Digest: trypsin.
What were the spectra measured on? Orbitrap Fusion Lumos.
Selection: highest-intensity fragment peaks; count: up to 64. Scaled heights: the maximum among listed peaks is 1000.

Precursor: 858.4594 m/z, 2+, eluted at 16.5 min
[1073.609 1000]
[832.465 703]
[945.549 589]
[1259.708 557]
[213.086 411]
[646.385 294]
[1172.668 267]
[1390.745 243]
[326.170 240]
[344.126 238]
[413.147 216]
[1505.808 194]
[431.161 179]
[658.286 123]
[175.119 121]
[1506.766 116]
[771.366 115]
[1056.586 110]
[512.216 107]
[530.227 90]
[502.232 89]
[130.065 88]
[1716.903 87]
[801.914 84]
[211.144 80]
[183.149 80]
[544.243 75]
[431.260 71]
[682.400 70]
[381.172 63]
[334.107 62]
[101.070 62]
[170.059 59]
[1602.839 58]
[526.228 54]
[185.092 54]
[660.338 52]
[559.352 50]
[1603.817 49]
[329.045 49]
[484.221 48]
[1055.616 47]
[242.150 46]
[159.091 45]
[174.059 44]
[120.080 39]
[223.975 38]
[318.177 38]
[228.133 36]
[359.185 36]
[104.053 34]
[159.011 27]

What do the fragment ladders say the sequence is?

The precursor's neutral mass is 1714.904 Da, given m/z 858.4594 and charge 2+.

Take water plus a proton (19.018) as the start and read the y series from the C-terminus:
y1 175.119: +156.101 = R
y ion 559.352: +384.233 = residues left unassigned
y ion 646.385: +87.033 = S
y ion 832.465: +186.080 = W
y ion 945.549: +113.084 = L/I
y ion 1073.609: +128.060 = Q
y ion 1172.668: +99.059 = V
y ion 1259.708: +87.040 = S
y ion 1390.745: +131.037 = M
y ion 1602.839: +212.094 = perhaps D + P (order unknown)
Remainder from the last y ion to MH+: 113.07 = L/I

b series | from N-terminus | start H+ (1.007):
b2 211.144: +210.137 = perhaps L/I + P (order unknown)
b3 326.170: +115.026 = D
b5 544.243: +218.073 = perhaps A + M(+15.99), or M + S (order unknown)
b7 771.366: +227.123 = perhaps A + R, or L/I + N, or Q + V (order unknown)

From b 211.144, y 1602.839 and the neutral mass: 97.06 = P

Reading, N- to C-terminus: LPDMSVQLWS(384.233 Da)R (unresolved stretches are given as masses). Read L as L or I.

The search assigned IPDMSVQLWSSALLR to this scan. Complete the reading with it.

384.233 = SALL (calculated 384.237)
The whole peptide comes to 1714.908 Da, against 1714.904 measured.

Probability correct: 99%
Assigned peaks: Q immonium 101.07, M immonium 104.05, W immonium 159.09, y1 175.12, a2 183.15, internal PD-CO 185.09, b2 211.14, internal PD 213.09, internal VQ 228.13, internal QL 242.15, b3 326.17, internal DMS 334.11, internal PDM 344.13, internal PDMS 431.16, b5-H2O 526.23, internal PDMSV 530.23, b5 544.24, y5 559.35, y6 646.39, internal PDMSVQ 658.29, b7 771.37, y14++ 801.91, y7 832.47, y8 945.55, y9-NH3 1056.59, y9 1073.61, y10 1172.67, y11 1259.71, y12 1390.75, y14 1602.84